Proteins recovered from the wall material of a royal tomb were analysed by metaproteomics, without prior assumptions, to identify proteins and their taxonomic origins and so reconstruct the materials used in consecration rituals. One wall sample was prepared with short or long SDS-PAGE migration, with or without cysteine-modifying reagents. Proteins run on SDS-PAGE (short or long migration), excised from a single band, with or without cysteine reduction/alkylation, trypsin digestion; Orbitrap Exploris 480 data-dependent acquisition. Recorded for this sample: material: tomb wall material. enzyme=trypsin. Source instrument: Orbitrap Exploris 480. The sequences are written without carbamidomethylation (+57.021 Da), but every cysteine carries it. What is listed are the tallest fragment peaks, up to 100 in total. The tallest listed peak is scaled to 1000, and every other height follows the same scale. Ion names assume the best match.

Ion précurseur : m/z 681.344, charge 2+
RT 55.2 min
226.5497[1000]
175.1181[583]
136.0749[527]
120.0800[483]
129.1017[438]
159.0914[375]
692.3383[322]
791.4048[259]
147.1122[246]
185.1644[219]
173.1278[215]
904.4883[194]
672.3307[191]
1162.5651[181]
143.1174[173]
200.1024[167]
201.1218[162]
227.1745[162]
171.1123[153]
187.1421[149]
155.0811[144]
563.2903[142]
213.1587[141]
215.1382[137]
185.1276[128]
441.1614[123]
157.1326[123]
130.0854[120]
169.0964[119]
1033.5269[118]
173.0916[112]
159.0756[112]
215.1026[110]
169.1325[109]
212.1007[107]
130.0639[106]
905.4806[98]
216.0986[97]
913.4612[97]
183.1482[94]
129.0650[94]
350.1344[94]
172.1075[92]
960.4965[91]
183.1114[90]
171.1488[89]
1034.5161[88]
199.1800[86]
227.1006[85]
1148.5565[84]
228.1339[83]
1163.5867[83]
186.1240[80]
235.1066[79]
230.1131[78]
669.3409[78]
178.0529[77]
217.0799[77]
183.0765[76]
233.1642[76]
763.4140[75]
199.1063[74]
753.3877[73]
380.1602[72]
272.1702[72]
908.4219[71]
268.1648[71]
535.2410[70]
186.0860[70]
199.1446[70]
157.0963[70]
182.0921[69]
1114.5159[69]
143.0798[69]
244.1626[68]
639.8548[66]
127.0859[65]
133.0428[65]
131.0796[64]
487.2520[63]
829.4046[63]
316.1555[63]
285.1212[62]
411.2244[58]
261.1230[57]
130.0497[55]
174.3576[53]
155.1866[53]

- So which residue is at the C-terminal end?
  R, arginine.

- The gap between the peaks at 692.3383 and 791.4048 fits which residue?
  The peaks are 99.0665 apart, matching valine (V) with residue mass 99.0684.

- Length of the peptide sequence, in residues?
  Peptide length = 12 residues.

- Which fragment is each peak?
  - 172.1075: a2
- 175.1181: y1
- 182.0921: b2-H2O
- 183.0765: b2-NH3
- 200.1024: b2
- 441.1614: b4-NH3
- 563.2903: y5
- 672.3307: precursor-H2O^2
- 692.3383: y6
- 791.4048: y7
- 904.4883: y8
- 1033.5269: y9
- 1162.5651: y10

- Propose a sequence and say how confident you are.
  #1 QAEELVQ(deam)AGLM(ox)R (prob. 90%)